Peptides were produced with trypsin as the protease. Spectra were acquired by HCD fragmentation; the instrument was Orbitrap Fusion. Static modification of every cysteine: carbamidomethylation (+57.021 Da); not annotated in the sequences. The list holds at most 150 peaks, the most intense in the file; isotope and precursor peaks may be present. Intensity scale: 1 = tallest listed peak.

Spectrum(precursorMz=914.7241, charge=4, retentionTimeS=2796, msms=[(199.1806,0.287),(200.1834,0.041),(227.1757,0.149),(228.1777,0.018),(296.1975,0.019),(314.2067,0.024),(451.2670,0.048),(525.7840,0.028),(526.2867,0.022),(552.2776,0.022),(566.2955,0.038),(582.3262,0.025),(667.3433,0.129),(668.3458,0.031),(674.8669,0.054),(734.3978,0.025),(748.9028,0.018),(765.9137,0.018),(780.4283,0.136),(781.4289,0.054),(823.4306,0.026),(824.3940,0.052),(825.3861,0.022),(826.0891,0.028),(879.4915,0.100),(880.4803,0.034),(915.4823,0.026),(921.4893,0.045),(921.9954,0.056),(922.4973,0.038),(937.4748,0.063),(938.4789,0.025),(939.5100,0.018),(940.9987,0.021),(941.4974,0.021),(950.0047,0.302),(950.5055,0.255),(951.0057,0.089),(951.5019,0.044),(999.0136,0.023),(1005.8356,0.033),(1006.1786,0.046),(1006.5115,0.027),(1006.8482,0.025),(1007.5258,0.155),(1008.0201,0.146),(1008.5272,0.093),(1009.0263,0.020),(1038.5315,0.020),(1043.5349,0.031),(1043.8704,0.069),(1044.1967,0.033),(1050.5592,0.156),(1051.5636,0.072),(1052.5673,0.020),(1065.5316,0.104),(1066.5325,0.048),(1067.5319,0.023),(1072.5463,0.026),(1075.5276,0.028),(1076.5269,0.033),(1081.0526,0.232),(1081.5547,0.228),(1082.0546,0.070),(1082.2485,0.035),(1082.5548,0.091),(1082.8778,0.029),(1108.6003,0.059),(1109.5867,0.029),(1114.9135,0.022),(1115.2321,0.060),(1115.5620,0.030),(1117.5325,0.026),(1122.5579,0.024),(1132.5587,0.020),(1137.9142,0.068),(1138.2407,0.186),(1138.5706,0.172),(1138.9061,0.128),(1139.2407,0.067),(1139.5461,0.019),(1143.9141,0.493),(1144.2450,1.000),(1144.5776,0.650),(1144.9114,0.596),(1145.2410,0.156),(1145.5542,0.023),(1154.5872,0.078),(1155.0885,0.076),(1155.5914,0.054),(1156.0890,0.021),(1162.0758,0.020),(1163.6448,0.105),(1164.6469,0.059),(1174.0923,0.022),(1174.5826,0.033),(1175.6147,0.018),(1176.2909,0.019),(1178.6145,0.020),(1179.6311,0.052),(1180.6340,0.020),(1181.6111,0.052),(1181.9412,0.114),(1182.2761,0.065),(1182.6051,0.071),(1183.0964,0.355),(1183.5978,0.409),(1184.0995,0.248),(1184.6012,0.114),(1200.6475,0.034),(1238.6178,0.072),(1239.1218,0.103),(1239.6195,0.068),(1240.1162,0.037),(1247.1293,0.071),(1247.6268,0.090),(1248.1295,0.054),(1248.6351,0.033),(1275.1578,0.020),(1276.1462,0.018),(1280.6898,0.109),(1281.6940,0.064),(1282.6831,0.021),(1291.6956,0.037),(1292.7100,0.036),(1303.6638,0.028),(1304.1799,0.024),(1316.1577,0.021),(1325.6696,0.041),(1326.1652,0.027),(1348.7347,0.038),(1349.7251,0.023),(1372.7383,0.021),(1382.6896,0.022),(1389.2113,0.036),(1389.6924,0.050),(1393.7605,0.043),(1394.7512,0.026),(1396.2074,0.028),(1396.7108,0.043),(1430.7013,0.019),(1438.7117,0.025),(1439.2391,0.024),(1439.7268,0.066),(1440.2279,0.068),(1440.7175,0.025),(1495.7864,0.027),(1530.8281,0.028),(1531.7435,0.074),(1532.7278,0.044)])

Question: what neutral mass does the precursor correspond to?
Multiplying (m/z − 1.00728) by 4 gives a neutral mass of 3654.867 Da.

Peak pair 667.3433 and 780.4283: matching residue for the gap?
The gap amounts to 113.0850; the matching residue is leucine or isoleucine (L/I) at residue mass 113.0841.

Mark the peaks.
199.1806	a2
200.1834	a2 13C
227.1757	b2
228.1777	b2 13C
296.1975	b3-18
314.2067	b3
451.2670	y3
525.7840	b10^2+
526.2867	b10^2+ 13C
566.2955	y4
582.3262	b11^2+
667.3433	y5
668.3458	y5 13C
674.8669	b13^2+
765.9137	y13^2+
780.4283	y6
781.4289	y6 13C
823.4306	y14^2+
879.4915	y7
921.4893	y16^2+
921.9954	y16^2+ 13C
922.4973	y16^2+ 13C2
940.9987	y17-18^2+
941.4974	y17-18^2+ 13C
950.0047	y17^2+
950.5055	y17^2+ 13C
951.0057	y17^2+ 13C2
951.5019	y17^2+ 13C3
999.0136	y18-17^2+
1005.8356	y27^3+
1006.1786	y27^3+ 13C
1006.5115	y27^3+ 13C2
1006.8482	y27^3+ 13C3
1007.5258	y18^2+
1008.0201	y18^2+ 13C
1008.5272	y18^2+ 13C2
1009.0263	y18^2+ 13C3
1043.5349	y28^3+
1043.8704	y28^3+ 13C
1044.1967	y28^3+ 13C2
1050.5592	b10
1051.5636	b10 13C
1052.5673	b10 13C2
1072.5463	y19-17^2+
1081.0526	y19^2+
1081.5547	y19^2+ 13C
1082.0546	y19^2+ 13C2
1082.5548	y19^2+ 13C3
1108.6003	y9
1114.9135	y30^3+
1143.9141	y31^3+
1144.2450	y31^3+ 13C
1144.5776	y31^3+ 13C2
1144.9114	y31^3+ 13C3
1154.5872	y20^2+
1155.0885	y20^2+ 13C
1155.5914	y20^2+ 13C2
1156.0890	y20^2+ 13C3
1163.6448	b11
1164.6469	b11 13C
1174.0923	y21-18^2+
1179.6311	y10
1180.6340	y10 13C
1181.6111	y32^3+
1181.9412	y32^3+ 13C
1182.2761	y32^3+ 13C2
1182.6051	y32^3+ 13C3
1183.0964	y21^2+
1183.5978	y21^2+ 13C
1184.0995	y21^2+ 13C2
1184.6012	y21^2+ 13C3
1238.6178	y22-17^2+
1239.1218	y22-17^2+ 13C
1239.6195	y22-17^2+ 13C2
1240.1162	y22-17^2+ 13C3
1247.1293	y22^2+
1247.6268	y22^2+ 13C
1248.1295	y22^2+ 13C2
1248.6351	y22^2+ 13C3
1280.6898	y11
1281.6940	y11 13C
1291.6956	b12
1292.7100	b12 13C
1303.6638	y23^2+
1316.1577	b25-18^2+
1348.7347	b13
1389.2113	b26^2+
1393.7605	y12
1396.2074	y25^2+
1396.7108	y25^2+ 13C
1430.7013	y26-18^2+
1439.7268	y26^2+
1440.2279	y26^2+ 13C
1440.7175	y26^2+ 13C2
1495.7864	b14
1530.8281	y13

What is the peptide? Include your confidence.
IISVDLHSGQIQGFFDGPVDHLTATQVLTDYLR (99%)

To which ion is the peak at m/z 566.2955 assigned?
The m/z 566.2955 peak is y4, meaning the last 4 residues (DYLR), charge 1+.

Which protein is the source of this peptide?
Ribose-phosphate pyrophosphokinase (prs, A0A0D8FVT9), residues 129 to 161.

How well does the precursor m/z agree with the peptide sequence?
The theoretical value, m/z 914.7243, yields a relative error of -0.3 ppm.

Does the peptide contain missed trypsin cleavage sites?
Zero missed sites.